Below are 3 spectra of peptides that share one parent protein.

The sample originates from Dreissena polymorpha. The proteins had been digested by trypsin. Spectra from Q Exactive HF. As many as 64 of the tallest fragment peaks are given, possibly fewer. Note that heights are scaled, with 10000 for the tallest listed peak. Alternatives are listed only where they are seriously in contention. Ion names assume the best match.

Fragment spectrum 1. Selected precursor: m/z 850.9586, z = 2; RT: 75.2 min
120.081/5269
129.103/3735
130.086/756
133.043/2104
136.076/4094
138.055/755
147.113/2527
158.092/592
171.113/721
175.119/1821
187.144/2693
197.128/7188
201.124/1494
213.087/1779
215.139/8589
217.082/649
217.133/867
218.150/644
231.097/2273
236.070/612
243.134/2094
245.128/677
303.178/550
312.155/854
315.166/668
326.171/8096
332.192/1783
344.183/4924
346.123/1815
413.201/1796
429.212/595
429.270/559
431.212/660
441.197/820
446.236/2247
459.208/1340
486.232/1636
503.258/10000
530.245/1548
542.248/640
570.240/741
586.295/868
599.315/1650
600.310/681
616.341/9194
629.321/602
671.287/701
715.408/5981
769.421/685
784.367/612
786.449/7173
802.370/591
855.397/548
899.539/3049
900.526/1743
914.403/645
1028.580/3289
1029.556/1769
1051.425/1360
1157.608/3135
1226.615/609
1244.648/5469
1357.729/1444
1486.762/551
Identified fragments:
147.113 → y_1
218.150 → y_2
332.192 → y_3
446.236 → y_4
503.258 → y_5
616.341 → y_6
715.408 → y_7
786.449 → y_8
899.539 → y_9
1028.580 → y_10
1157.608 → y_11
1244.648 → y_12
1357.729 → y_13
1486.762 → y_14
215.139 → b_2
344.183 → b_3
129.103 → y_1-H2O
130.086 → y_1-NH3
201.124 → y_2-NH3
315.166 → y_3-NH3
429.212 → y_4-NH3
486.232 → y_5-NH3
599.315 → y_6-NH3
769.421 → y_8-NH3
197.128 → b_2-H2O
326.171 → b_3-H2O
784.367 → b_7-H2O
187.144 → a_2
171.113 → internal-AV
213.087 → internal-TE-H2O
217.082 → internal-SE
231.097 → internal-TE
243.134 → internal-EL
346.123 → internal-SEE
431.212 → internal-TELS
459.208 → internal-ELSE
First choice: ITELSEELAVIGNNAK (prob. 0.99)

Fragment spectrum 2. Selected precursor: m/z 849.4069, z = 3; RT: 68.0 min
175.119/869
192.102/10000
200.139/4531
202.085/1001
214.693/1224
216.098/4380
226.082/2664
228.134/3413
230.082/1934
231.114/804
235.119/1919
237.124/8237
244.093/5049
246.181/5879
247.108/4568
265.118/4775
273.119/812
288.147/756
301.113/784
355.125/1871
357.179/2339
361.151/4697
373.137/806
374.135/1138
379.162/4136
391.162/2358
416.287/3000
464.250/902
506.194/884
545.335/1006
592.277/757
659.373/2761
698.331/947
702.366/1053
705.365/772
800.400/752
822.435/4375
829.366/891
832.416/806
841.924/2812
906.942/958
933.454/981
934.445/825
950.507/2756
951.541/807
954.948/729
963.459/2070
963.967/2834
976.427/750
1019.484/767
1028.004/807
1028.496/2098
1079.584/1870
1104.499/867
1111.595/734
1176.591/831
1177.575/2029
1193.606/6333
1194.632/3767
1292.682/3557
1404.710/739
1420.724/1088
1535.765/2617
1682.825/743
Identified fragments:
246.181 → y_2
416.287 → y_4
545.335 → y_5
659.373 → y_6
822.435 → y_7
1079.584 → y_9
1193.606 → y_10
1292.682 → y_11
1420.724 → y_12
1535.765 → y_13
1682.825 → y_14
841.924 → y_14++
963.459 → y_16++
265.118 → b_2
379.162 → b_3
1176.591 → y_10-NH3
702.366 → y_12-NH3++
954.948 → y_16-NH3++
1019.484 → y_17-NH3++
247.108 → b_2-H2O
361.151 → b_3-H2O
237.124 → a_2
200.139 → internal-NL-CO
216.098 → internal-TN
226.082 → internal-EN-H2O
228.134 → internal-NL
244.093 → internal-EN
301.113 → internal-NEG
355.125 → internal-ENE-H2O
357.179 → internal-NLE
373.137 → internal-ENE
391.162 → internal-NEF
963.967 → y_16++ 13C
First choice: YTNLENEFDQVNEKYNEGIVK (prob. 0.99)

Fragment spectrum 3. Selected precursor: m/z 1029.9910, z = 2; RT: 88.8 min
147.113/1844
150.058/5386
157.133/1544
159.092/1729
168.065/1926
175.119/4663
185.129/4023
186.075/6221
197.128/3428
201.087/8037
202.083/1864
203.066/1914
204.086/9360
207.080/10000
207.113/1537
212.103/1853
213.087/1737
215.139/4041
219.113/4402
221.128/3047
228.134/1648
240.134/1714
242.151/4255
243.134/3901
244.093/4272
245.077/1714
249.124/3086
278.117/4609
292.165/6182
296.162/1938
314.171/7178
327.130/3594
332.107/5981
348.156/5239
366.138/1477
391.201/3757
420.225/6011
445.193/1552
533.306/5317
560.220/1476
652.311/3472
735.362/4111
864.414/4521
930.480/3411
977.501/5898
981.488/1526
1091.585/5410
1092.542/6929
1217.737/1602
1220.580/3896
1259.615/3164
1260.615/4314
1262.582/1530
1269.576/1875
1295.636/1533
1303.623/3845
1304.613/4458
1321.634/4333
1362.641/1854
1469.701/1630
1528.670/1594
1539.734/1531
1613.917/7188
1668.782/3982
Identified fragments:
150.058 → y_1
207.080 → y_2
278.117 → y_3
391.201 → y_4
292.165 → b_2
420.225 → b_3
533.306 → b_4
735.362 → b_6
864.414 → b_7
977.501 → b_8
1220.580 → b_10
1321.634 → b_11
1539.734 → b_13
1668.782 → b_14
1303.623 → b_11-H2O
1304.613 → b_11-NH3
652.311 → b_11-H2O++
242.151 → internal-LAG
296.162 → internal-AEL-H2O
314.171 → internal-AEL
332.107 → internal-SDE
348.156 → internal-FAE
445.193 → internal-ISDE
First choice: YKQISDELDQTFAELAGM (prob. 0.99)

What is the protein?
Tropomyosin (DPMN_114642, A0A9D4QRY0).

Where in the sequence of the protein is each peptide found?
YTNLENEFDQVNEKYNEGIVK (50-70), ITELSEELAVIGNNAK (190-205), YKQISDELDQTFAELAGM (267-284).

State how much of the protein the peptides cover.
Residues covered: 55; residues in the protein: 284; coverage: 19%.